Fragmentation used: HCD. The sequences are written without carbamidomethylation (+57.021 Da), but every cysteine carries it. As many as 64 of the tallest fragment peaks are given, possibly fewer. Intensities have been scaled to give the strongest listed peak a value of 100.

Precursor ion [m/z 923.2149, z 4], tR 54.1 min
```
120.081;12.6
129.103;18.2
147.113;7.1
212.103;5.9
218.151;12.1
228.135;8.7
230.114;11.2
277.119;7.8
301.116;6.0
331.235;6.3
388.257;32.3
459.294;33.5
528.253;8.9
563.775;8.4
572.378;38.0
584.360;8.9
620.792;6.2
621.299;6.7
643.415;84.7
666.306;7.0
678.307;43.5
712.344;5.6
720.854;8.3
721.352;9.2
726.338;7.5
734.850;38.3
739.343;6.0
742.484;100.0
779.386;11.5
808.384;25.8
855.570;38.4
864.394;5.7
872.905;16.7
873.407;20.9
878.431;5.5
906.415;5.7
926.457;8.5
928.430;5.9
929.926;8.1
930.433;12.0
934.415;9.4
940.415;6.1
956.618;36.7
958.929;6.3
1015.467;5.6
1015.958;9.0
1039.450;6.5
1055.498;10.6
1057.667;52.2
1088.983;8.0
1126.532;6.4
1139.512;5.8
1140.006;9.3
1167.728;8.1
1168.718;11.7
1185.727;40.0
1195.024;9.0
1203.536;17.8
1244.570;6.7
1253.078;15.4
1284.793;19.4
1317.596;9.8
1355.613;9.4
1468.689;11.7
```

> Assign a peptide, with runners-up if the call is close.
GMKPHDIFEANDLFENGNM[Oxidation]TQVQTTLVALAGLAK
Confidence in the match: 0.99

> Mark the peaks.
120.081 immonium F | 129.103 y1-H2O+ | 147.113 y1+ | 212.103 internal TQ-H2O | 218.151 y2+ | 228.135 internal QV | 230.114 internal TQ | 277.119 internal FE | 301.116 internal AND | 331.235 y3+ | 388.257 y4+ | 459.294 y5+ | 528.253 b9++ | 563.775 b10++ | 572.378 y6+ | 584.360 y12-H2O++ | 620.792 b11++ | 621.299 b11++ isotope | 643.415 y7+ | 666.306 b6+ | 678.307 b12++ | 726.338 b13-NH3++ | 734.850 b13++ | 739.343 internal PHDIFE | 742.484 y8+ | 779.386 b7+ | 808.384 b14++ | 855.570 y9+ | 864.394 b15-NH3++ | 872.905 b15++ | 873.407 b15++ isotope | 926.457 b8+ | 929.926 b16++ | 930.433 b16++ isotope | 956.618 y10+ | 1015.467 b18++ | 1055.498 b9+ | 1057.667 y11+ | 1088.983 b19++ | 1126.532 b10+ | 1139.512 b20++ | 1140.006 b20++ isotope | 1185.727 y12+ | 1195.024 b21-NH3++ | 1203.536 b21++ | 1253.078 b22++ | 1284.793 y13+ | 1355.613 b12+ | 1468.689 b13+